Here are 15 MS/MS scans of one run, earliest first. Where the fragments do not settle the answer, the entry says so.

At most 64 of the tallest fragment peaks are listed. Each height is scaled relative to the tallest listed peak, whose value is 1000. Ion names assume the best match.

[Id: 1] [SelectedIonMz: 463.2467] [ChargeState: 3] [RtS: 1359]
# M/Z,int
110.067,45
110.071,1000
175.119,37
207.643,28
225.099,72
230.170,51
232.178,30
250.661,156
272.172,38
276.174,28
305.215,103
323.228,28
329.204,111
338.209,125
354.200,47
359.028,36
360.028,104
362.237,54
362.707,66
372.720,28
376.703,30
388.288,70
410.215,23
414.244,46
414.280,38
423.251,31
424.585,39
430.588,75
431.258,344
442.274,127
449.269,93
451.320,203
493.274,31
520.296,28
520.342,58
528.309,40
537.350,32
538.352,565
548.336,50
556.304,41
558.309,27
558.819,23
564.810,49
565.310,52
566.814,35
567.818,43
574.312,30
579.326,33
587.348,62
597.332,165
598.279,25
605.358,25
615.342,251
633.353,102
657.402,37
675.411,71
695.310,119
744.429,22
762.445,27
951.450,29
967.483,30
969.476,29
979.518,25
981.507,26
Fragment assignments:
- 110.071: imm H
- 225.099: int SH
- 305.215: tag ion
- 329.204: y3-H2O²⁺
- 338.209: y3²⁺
- 362.237: b1
- 372.720: y4-H2O²⁺
- 376.703: b5-H3PO4²⁺
- 430.588: p-H3PO4³⁺
- 431.258: b2-H3PO4
- 451.320: y1
- 520.342: y2-H2O
- 528.309: b3-H3PO4
- 538.352: y2
- 615.342: b4-H3PO4
- 657.402: y3-H2O
- 675.411: y3
- 695.310: b4-H2O
- 744.429: y4-H2O
- 762.445: y4
Hits: {"(tmtpro)-GS(ph)PSHSK(tmtpro)": "80%", "(tmtpro)-GSPS(ph)HSK(tmtpro)": "20%"}
The fragments leave the site open.

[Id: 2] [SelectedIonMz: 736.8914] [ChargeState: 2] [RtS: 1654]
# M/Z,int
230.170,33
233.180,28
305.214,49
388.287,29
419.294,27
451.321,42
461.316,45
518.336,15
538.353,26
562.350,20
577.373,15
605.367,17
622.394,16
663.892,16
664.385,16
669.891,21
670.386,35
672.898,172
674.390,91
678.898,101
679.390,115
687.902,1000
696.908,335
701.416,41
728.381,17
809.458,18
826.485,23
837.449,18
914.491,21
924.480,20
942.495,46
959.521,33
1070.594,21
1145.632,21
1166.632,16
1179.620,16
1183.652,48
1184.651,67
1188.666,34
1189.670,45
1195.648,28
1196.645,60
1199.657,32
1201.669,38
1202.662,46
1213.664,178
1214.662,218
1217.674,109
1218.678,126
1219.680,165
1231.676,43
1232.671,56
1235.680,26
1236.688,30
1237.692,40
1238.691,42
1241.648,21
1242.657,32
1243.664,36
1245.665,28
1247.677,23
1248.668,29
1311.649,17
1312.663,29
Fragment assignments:
- 305.214: tag ion
- 451.321: y1
- 461.316: b1
- 518.336: b2
- 538.353: y2
- 577.373: a3
- 605.367: b3
- 674.390: b4-H3PO4
- 687.902: p-H3PO4²⁺
- 701.416: y3
- 728.381: p-NH3²⁺
- 837.449: b5-H3PO4
- 914.491: y6-H3PO4
- 924.480: b6-H3PO4
Hits: {"(tmtpro)-RGSS(ph)YSK(tmtpro)": "95%"}

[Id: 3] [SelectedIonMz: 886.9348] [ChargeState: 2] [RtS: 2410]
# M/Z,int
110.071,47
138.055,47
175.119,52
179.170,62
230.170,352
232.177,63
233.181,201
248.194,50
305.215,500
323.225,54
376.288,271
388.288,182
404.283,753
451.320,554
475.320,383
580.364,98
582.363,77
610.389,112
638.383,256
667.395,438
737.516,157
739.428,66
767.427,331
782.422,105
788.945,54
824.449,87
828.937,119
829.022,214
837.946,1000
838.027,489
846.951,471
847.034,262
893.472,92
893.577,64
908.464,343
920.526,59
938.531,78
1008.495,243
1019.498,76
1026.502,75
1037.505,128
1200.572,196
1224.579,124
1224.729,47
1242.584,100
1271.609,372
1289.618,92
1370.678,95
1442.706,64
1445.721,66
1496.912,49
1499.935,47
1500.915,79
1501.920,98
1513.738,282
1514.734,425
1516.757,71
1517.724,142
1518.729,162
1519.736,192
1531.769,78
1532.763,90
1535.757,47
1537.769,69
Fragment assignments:
- 305.215: tag ion
- 376.288: a1
- 404.283: b1
- 451.320: y1
- 475.320: b2
- 580.364: y2
- 610.389: a3
- 638.383: b3
- 667.395: y3
- 739.428: a4
- 767.427: b4
- 782.422: y4
- 824.449: b5
- 837.946: p-H3PO4²⁺
- 893.472: b6-H3PO4
- 908.464: y6-H3PO4
- 1008.495: b7-H3PO4
- 1037.505: y7-H3PO4
- 1200.572: y8-H3PO4
- 1224.579: b9-H3PO4
- 1271.609: y9-H3PO4
Hits: {"(tmtpro)-VAYEGS(ph)DSEK(tmtpro)": "99%"}

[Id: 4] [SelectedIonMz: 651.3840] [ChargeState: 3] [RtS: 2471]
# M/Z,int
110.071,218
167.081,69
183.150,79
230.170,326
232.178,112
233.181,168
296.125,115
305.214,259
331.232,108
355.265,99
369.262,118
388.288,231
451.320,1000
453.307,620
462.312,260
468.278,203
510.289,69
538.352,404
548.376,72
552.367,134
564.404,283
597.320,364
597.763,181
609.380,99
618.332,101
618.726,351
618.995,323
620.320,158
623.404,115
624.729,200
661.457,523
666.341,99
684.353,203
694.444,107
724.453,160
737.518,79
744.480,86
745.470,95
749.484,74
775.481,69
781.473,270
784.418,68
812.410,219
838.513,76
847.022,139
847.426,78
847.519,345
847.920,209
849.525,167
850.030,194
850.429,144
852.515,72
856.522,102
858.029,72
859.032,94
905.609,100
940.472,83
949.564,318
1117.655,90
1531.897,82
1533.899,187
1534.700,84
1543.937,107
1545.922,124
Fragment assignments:
- 305.214: tag ion
- 369.262: b1²⁺
- 451.320: y1
- 453.307: b3-H3PO4²⁺
- 538.352: y2
- 609.380: b7-H3PO4²⁺
- 618.726: p-H3PO4³⁺
- 694.444: y4
- 737.518: b1
- 781.473: y5
- 852.515: y6
- 905.609: b3-H3PO4
- 949.564: y7
- 1117.655: y9-H3PO4
Hits: {"(tmtpro)-K(tmtpro)VS(ph)PASGVSK(tmtpro)": "99%"}

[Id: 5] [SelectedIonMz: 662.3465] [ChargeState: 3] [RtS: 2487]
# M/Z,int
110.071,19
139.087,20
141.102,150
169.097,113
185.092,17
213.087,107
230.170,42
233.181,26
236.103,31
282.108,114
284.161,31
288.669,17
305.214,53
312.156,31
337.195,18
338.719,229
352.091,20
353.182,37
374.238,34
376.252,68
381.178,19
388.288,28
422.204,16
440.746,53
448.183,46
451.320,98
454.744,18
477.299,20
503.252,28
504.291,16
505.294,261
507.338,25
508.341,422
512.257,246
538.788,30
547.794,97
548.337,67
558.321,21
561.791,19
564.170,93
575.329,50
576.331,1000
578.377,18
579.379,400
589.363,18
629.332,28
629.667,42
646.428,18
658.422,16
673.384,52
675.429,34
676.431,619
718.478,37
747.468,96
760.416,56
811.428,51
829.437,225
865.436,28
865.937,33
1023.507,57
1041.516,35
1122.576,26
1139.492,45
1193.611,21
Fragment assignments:
- 141.102: int AP-CO
- 169.097: int AP
- 185.092: int PS
- 213.087: int PD
- 305.214: tag ion
- 312.156: int PDV
- 338.719: y4²⁺
- 352.091: int PSS(ph)
- 374.238: y5²⁺
- 376.252: b1
- 451.320: y1
- 477.299: a2
- 505.294: b2
- 508.341: y2
- 548.337: a3
- 558.321: b3-H2O
- 564.170: int PSS(ph)PD
- 576.331: b3
- 579.379: y3
- 658.422: y4-H2O
- 673.384: b4
- 676.431: y4
- 747.468: y5
- 760.416: b5
- 829.437: b6-H3PO4
- 1041.516: b8-H3PO4
- 1139.492: b8
Hits: {"(tmtpro)-AEAPSS(ph)PDVAPAGK(tmtpro)": "98%"}

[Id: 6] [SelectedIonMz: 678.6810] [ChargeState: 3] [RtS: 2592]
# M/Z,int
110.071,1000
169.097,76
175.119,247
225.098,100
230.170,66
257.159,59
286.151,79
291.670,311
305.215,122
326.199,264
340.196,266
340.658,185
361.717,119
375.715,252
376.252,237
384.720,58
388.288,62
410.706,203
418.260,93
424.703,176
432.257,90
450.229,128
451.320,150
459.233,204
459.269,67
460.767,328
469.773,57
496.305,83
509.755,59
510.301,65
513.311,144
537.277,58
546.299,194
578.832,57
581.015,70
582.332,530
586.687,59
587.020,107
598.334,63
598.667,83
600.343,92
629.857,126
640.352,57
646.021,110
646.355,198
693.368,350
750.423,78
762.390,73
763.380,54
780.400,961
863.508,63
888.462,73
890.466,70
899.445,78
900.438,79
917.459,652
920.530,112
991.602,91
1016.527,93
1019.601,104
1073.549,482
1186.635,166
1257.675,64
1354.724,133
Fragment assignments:
- 110.071: imm H
- 169.097: int PA
- 175.119: y1
- 225.098: int HS
- 257.159: b2²⁺
- 286.151: y2-NH3
- 291.670: b3-H3PO4²⁺
- 305.215: tag ion
- 340.196: b4-H3PO4²⁺
- 340.658: b3²⁺
- 375.715: b5-H3PO4²⁺
- 376.252: b1
- 424.703: b5²⁺
- 432.257: b6-H3PO4²⁺
- 450.229: y8-H2O²⁺
- 459.233: y8²⁺
- 459.269: y4
- 460.767: b7-H3PO4²⁺
- 509.755: b7²⁺
- 510.301: b8-H3PO4²⁺
- 513.311: b2
- 537.277: y10²⁺
- 546.299: y5
- 578.832: b9-H3PO4²⁺
- 582.332: b3-H3PO4
- 646.021: p-H3PO4³⁺
- 646.355: p-H3PO4³⁺ iso1
- 693.368: y6
- 750.423: b5-H3PO4
- 762.390: y7-H2O
- 763.380: y7-NH3
- 780.400: y7
- 863.508: b6-H3PO4
- 899.445: y8-H2O
- 900.438: y8-NH3
- 917.459: y8
- 920.530: b7-H3PO4
- 1016.527: y9
- 1019.601: b8-H3PO4
- 1073.549: y10
- 1186.635: y11
- 1257.675: y12
- 1354.724: y13
Hits: {"(tmtpro)-AHS(ph)PALGVHSFSGVQR": "99%"}

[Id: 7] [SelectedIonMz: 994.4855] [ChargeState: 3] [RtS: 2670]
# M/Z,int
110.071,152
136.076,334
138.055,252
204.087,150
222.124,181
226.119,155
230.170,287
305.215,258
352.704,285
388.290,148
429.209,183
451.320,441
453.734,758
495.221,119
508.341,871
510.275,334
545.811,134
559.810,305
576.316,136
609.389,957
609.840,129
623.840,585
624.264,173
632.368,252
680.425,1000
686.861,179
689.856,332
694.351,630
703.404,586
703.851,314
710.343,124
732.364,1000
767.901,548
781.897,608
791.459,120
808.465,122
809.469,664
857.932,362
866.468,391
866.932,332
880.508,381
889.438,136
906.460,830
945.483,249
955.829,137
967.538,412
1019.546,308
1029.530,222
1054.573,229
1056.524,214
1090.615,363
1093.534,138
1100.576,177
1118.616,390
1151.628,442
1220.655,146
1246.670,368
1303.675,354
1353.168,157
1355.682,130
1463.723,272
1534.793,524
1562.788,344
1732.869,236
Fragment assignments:
- 305.215: tag ion
- 352.704: b3²⁺
- 451.320: y1
- 453.734: b5²⁺
- 508.341: y2
- 510.275: b6²⁺
- 559.810: b7²⁺
- 576.316: y9²⁺
- 609.389: y3
- 623.840: b8²⁺
- 680.425: y4
- 703.851: b9²⁺
- 710.343: y11²⁺
- 732.364: b10²⁺
- 781.897: b11²⁺
- 791.459: y5-H2O
- 809.469: y5
- 866.932: b13-H3PO4²⁺
- 880.508: y6
- 889.438: b5-NH3
- 906.460: b5
- 967.538: y7
- 1019.546: b6
- 1054.573: y8
- 1090.615: a7
- 1118.616: b7
- 1151.628: y9
- 1220.655: y10-H3PO4
- 1246.670: b8
- 1463.723: b10
- 1534.793: a11
- 1562.788: b11
- 1732.869: b13-H3PO4
Hits: {"(tmtpro)-RQDSDLVQC(cam)GVTS(ph)PSSAEATGK(tmtpro)": "98%"}

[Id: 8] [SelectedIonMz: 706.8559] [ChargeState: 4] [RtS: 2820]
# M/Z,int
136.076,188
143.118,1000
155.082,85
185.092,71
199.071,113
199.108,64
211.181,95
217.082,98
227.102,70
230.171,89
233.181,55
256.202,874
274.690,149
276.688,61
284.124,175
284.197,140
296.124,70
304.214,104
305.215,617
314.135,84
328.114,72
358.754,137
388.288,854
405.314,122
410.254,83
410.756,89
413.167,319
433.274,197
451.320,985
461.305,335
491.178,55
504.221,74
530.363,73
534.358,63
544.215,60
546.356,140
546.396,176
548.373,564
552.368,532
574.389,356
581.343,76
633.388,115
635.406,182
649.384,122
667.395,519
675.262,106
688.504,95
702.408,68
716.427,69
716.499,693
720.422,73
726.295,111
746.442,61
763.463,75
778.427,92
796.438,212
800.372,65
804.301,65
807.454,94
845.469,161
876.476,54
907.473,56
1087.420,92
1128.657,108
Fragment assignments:
- 274.690: y2²⁺
- 305.215: tag ion
- 433.274: b1
- 451.320: y1
- 530.363: y2-H2O
- 546.356: b2
- 548.373: y2
- 633.388: b3
- 635.406: y3
- 702.408: b4-H2O
- 720.422: b4
- 746.442: y4-NH3
- 763.463: y4
- 807.454: b5
- 876.476: b6-H2O
Hits: {"(tmtpro)-QISSSSTGC(cam)LSS(ph)PNATVQSPK(tmtpro)": "35%", "(tmtpro)-QISSSS(ph)TGC(cam)LSSPNATVQSPK(tmtpro)": "25%", "(tmtpro)-QISSSSTGC(cam)LS(ph)SPNATVQSPK(tmtpro)": "10%", "(tmtpro)-QISSSST(ph)GC(cam)LSSPNATVQSPK(tmtpro)": "10%"}
The fragments leave the site open.

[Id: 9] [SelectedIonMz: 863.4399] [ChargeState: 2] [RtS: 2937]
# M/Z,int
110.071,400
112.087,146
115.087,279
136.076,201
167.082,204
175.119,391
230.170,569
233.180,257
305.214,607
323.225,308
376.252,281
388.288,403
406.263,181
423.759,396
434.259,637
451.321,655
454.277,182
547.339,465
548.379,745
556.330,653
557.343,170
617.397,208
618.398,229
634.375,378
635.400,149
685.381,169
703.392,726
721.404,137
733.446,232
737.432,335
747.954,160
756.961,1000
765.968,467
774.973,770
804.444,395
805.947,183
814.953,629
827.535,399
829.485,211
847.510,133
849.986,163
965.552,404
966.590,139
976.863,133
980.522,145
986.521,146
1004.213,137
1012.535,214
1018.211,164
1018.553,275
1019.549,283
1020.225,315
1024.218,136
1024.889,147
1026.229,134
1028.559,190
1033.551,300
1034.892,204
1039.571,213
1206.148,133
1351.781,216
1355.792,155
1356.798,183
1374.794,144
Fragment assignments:
- 305.214: tag ion
- 406.263: a1
- 434.259: b1
- 451.321: y1
- 547.339: b2
- 548.379: y2
- 617.397: y3-H3PO4
- 634.375: b3
- 703.392: b4-H3PO4
- 827.535: y5-H3PO4
Hits: {"(tmtpro)-ELSS(ph)PIS(ph)PK(tmtpro)": "98%"}

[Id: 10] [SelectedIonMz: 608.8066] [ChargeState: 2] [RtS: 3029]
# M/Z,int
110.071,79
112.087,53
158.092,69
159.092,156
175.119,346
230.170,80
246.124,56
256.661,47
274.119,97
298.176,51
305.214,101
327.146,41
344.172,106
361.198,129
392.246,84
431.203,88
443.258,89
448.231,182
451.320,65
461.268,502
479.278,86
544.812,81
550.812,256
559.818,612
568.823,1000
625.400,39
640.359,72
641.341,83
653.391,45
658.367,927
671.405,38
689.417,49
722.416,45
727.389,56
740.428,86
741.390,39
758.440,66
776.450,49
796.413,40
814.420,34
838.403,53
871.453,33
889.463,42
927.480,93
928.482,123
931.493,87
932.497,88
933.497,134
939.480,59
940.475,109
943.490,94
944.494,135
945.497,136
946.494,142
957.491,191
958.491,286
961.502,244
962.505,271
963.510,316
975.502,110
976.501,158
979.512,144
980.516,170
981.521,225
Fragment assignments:
- 112.087: imm R-NH3
- 158.092: y1-NH3
- 159.092: imm W
- 175.119: y1
- 298.176: int PLS
- 305.214: tag ion
- 344.172: y2-NH3
- 361.198: y2
- 392.246: b1
- 431.203: y3-NH3
- 448.231: y3
- 461.268: b2-H3PO4
- 559.818: p-H3PO4²⁺
- 640.359: y5-H2O
- 641.341: y5-NH3
- 658.367: y5
- 671.405: b4-H3PO4
- 727.389: y6-H3PO4
- 758.440: b5-H3PO4
- 838.403: b5-H2O
Hits: {"(tmtpro)-SS(ph)PLSWR": "99%"}

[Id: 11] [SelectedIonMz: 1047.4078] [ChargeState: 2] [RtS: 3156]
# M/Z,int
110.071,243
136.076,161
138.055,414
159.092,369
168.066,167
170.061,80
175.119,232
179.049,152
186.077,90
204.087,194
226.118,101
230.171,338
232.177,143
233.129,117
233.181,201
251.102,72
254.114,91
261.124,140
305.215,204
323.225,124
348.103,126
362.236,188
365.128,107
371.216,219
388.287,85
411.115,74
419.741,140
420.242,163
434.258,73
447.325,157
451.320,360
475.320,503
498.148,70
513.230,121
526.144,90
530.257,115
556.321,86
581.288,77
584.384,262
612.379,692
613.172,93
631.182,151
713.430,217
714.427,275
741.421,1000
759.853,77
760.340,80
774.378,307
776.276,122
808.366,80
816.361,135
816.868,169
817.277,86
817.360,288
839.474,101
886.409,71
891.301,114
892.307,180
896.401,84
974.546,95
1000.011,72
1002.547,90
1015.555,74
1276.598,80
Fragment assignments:
- 110.071: imm H
- 136.076: imm Y
- 159.092: imm W
- 179.049: y1
- 305.215: tag ion
- 362.236: b1
- 365.128: y2
- 447.325: a2
- 475.320: b2
- 584.384: a3
- 612.379: b3
- 713.430: a4
- 741.421: b4
- 816.361: b12-H3PO4²⁺
- 816.868: b12-H3PO4²⁺ iso1
Hits: {"(tmtpro)-GLHEPYSES(ph)DDDWC(cam)": "45%", "(tmtpro)-GLHEPYS(ph)ESDDDWC(cam)": "40%"}
The fragments leave the site open.

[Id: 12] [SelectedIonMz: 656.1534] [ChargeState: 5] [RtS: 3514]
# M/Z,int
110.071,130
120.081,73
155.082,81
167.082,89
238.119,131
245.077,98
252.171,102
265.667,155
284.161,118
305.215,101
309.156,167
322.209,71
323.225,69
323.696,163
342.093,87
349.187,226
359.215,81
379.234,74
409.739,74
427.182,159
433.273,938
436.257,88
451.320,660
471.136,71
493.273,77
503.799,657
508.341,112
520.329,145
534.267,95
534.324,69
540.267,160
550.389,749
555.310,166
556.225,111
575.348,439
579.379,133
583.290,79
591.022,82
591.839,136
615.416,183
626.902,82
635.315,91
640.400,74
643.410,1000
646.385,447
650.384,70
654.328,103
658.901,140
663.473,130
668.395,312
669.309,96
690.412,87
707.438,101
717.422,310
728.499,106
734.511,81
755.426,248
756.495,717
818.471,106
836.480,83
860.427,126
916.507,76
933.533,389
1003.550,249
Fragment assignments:
- 305.215: tag ion
- 379.234: int APPL
- 433.273: b2
- 436.257: int PPLAG
- 451.320: y1
- 550.389: y2
- 575.348: b4
- 583.290: int PPLAGM(ox)
- 626.902: y10-CH4SO²⁺
- 646.385: b5
- 650.384: y10-NH3²⁺
- 658.901: y10²⁺
- 663.473: y3
- 717.422: b6
- 734.511: y4
- 818.471: b7
- 1003.550: b9
Hits: {"(tmtpro)-GAAAAATGQPGTAPAGT(ph)PGAPPLAGM(ox)AIVK(tmtpro)": "60%", "(tmtpro)-GAAAAATGQPGT(ph)APAGTPGAPPLAGM(ox)AIVK(tmtpro)": "30%"}
The fragments leave the site open.

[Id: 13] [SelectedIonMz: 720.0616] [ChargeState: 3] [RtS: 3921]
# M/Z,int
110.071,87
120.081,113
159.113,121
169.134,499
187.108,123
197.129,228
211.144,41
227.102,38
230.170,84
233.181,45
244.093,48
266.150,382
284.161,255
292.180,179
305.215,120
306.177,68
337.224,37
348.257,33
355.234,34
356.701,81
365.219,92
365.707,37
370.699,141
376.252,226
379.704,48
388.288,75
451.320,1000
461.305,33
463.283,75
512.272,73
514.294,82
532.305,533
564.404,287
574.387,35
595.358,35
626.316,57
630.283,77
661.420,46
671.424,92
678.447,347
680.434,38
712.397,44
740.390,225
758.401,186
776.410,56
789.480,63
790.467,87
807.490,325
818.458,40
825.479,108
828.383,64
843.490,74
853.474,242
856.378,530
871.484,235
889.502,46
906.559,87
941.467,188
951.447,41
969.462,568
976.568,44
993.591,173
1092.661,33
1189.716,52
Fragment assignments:
- 159.113: int VS-CO
- 169.134: int PV-CO
- 187.108: int VS
- 197.129: int PV
- 211.144: int LP
- 227.102: int PE
- 244.093: int EN
- 266.150: int PVS-H2O
- 284.161: int PVS
- 305.215: tag ion
- 348.257: a1
- 376.252: b1
- 451.320: y1
- 463.283: b2
- 512.272: int PVSVE
- 532.305: b3-H3PO4
- 564.404: y2
- 595.358: y8²⁺
- 626.316: int PVSVEN
- 630.283: b3
- 661.420: y3-NH3
- 678.447: y3
- 758.401: b5-H3PO4
- 789.480: y4-H2O
- 790.467: y4-NH3
- 807.490: y4
- 828.383: a5
- 856.378: b5
- 871.484: b6-H3PO4
- 906.559: y5
- 941.467: a6
- 951.447: b6-H2O
- 969.462: b6
- 976.568: y6-NH3
- 993.591: y6
- 1092.661: y7
- 1189.716: y8
Hits: {"(tmtpro)-ASS(ph)PELPVSVENIK(tmtpro)": "98%"}

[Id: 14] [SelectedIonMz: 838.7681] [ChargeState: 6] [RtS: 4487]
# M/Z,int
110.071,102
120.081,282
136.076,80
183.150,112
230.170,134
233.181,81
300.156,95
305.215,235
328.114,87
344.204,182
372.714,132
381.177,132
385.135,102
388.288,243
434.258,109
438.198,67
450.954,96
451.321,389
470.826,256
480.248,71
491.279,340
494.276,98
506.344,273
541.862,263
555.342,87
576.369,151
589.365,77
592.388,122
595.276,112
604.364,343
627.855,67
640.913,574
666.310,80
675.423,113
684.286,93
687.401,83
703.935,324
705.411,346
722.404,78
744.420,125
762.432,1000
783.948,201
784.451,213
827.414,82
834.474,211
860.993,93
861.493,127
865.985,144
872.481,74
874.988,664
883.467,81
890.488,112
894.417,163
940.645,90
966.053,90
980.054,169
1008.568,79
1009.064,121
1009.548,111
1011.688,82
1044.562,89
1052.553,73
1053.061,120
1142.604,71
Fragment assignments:
- 120.081: imm F
- 300.156: int DAI
- 305.215: tag ion
- 328.114: int PDD
- 381.177: int PPAD
- 385.135: int GPDD
- 434.258: b1
- 451.321: y1
- 470.826: y3²⁺
- 480.248: int PIGPD
- 491.279: b2
- 506.344: y4²⁺
- 541.862: y5²⁺
- 576.369: a3
- 592.388: y6²⁺
- 595.276: int PIGPDD
- 604.364: b3
- 640.913: y7²⁺
- 675.423: y8-H3PO4²⁺
- 687.401: b4-H2O
- 703.935: y9-H3PO4²⁺
- 705.411: b4
- 722.404: int DSSK(tmtpro)
- 744.420: b5-H2O
- 762.432: b5
- 783.948: y10-H3PO4²⁺
- 784.451: y10-H3PO4²⁺ iso1
- 834.474: y11-H3PO4²⁺
- 865.985: b12-H2O²⁺
- 874.988: b12²⁺
- 883.467: y11²⁺
- 890.488: int PADSSK(tmtpro)
- 940.645: y3
- 980.054: b14²⁺
- 1008.568: b15²⁺
- 1009.064: b15²⁺ iso1
- 1011.688: y4
- 1052.553: y15-H3PO4²⁺
- 1053.061: y15-H3PO4²⁺ iso1
- 1142.604: b9
Hits: {"(tmtpro)-EGITGPPADSSK(tmtpro)PIGPDDAIDALSSDFTC(cam)GS(ph)PTAAGK(tmtpro)K(tmtpro)": "98%"}

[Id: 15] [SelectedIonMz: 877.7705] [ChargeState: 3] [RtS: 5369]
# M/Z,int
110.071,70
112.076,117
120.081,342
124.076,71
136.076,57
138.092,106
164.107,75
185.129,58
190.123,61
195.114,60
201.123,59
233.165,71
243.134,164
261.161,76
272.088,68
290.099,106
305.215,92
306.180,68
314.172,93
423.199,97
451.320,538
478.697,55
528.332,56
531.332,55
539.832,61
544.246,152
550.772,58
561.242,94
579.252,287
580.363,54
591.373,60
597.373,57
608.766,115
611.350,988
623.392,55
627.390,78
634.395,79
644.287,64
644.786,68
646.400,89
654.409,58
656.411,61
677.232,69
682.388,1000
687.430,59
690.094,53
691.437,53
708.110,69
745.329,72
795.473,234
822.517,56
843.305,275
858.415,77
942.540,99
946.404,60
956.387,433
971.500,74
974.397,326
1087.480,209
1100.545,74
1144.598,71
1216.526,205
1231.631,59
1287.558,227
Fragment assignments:
- 110.071: imm H
- 120.081: imm F
- 185.129: int AL
- 201.123: a2
- 233.165: int FL-CO
- 243.134: int LE
- 261.161: int FL
- 272.088: int SSD-H2O
- 290.099: int SSD
- 305.215: tag ion
- 306.180: y2²⁺
- 314.172: int LEA
- 423.199: b4
- 451.320: y1
- 478.697: b9-H2O²⁺
- 544.246: b10²⁺
- 579.252: b6-H3PO4
- 608.766: b11²⁺
- 611.350: y2
- 644.287: b12²⁺
- 644.786: b12²⁺ iso1
- 677.232: b6
- 682.388: y3
- 795.473: y4
- 843.305: b8-H2O
- 942.540: y5
- 946.404: a9
- 956.387: b9-H2O
- 974.397: b9
- 1087.480: b10
- 1144.598: y7
- 1216.526: b11
- 1231.631: y8
- 1287.558: b12
Hits: {"(ac)-VSHGSS(ph)PSLLEALSSDFLAC(cam)K(tmtpro)": "50%", "(ac)-VSHGS(ph)SPSLLEALSSDFLAC(cam)K(tmtpro)": "35%"}
The fragments leave the site open.

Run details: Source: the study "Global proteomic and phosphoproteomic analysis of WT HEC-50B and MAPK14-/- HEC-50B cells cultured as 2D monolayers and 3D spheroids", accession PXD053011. The sample comes from Homo sapiens. Sample conditions: strain: HEC-50B; material: cells; time: 12 days culture; extract: phosphopeptides (Fe-NTA enrichment); mixed conditions: wild type and MAPK14 knockout, 2D monolayer and 3D spheroid; fraction: 3. For digestion, trypsin was used. Measured on Orbitrap Exploris 480 (HCD).